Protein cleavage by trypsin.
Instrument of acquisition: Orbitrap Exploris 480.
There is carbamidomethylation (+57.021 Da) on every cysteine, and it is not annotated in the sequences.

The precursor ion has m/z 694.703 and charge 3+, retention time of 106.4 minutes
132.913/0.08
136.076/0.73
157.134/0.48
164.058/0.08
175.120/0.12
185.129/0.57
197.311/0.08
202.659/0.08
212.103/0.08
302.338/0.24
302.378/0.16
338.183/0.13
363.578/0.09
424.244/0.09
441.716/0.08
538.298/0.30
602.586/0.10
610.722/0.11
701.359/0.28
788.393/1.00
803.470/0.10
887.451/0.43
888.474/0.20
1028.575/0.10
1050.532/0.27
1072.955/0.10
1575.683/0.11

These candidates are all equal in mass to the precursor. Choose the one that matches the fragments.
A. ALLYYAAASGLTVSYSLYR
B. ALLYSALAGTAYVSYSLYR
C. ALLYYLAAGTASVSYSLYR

ALLYSALAGTAYVSYSLYR, candidate B. The number of matched b and y ions is 7 for A, 9 for B and 7 for C.

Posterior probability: 99%
Matched peaks: 136.076 -> imm Y; 157.134 -> a2; 175.120 -> y1; 185.129 -> b2; 338.183 -> y2; 538.298 -> y4; 701.359 -> y5; 788.393 -> y6; 803.470 -> b8; 887.451 -> y7; 1050.532 -> y8